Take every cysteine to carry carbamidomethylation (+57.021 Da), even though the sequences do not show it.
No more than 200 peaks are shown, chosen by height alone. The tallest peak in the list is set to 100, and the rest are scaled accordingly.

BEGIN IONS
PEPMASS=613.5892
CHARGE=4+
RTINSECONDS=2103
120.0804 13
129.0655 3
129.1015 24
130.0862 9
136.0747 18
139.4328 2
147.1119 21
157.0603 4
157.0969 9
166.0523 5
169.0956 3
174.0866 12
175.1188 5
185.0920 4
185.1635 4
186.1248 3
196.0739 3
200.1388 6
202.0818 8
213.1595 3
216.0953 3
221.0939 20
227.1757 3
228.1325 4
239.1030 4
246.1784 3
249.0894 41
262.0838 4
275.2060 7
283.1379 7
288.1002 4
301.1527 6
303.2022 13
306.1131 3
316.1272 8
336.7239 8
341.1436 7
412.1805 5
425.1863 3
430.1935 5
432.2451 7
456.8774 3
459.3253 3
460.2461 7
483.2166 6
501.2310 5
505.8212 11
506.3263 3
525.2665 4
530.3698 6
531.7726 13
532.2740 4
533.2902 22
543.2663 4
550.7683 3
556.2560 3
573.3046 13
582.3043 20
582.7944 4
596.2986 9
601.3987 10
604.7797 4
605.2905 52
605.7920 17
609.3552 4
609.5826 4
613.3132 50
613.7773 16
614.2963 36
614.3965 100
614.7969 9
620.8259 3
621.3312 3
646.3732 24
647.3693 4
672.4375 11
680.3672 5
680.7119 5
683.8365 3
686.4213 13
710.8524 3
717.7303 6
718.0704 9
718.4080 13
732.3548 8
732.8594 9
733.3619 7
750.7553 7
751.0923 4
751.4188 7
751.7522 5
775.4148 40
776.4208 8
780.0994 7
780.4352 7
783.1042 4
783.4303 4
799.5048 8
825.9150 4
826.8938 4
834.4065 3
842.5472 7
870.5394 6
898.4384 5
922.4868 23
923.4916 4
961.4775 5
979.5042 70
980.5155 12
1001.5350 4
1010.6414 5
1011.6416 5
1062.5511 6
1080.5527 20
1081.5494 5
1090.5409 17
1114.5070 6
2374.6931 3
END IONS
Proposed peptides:
1. NSVLLHEQGYGKDPAGLAAAAIKK (confidence 90%)
Calculated mass: 2450.3282 Da; Mass error: -0.2 ppm; Bonds covered: 10 of 23; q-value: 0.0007; Protein match: SRP54-type proteins GTP-binding domain-containing protein (CELE_F38A1.8, G4RYA5); Location: 472-495; Taxon: Caenorhabditis elegans; Measured neutral mass: 2450.328 Da
Labelled peaks: y1 = 147.1119, y2 = 275.2060, y4 = 459.3253, y5 = 530.3698, y6 = 601.3987, y7 = 672.4375, y7++ = 336.7239, y9 = 842.5472, y11 = 1010.6414, y11++ = 505.8212, y21+++ = 717.7303, y22+++ = 750.7553, b2 = 202.0818, b3 = 301.1527, b19++ = 961.4775, y1-H2O = 129.1015, y1-NH3 = 130.0862, b3-H2O = 283.1379, b6-H2O = 646.3732, b7-H2O = 775.4148, b22-NH3++ = 1080.5527, a2 = 174.0866, internal DPAG = 341.1436, imm Y = 136.0747, y11++ 13C = 506.3263, y21+++ 13C = 718.0704, y21+++ 13C2 = 718.4080, y22+++ 13C = 751.0923, b7-H2O 13C = 776.4208, y11 13C = 1011.6416

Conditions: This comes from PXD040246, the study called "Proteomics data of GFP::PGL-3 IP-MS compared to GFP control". Taxonomy: Caenorhabditis elegans. Proteolytic enzyme: trypsin. Tandem mass spectra were obtained on Orbitrap Exploris 480 by means of HCD fragmentation.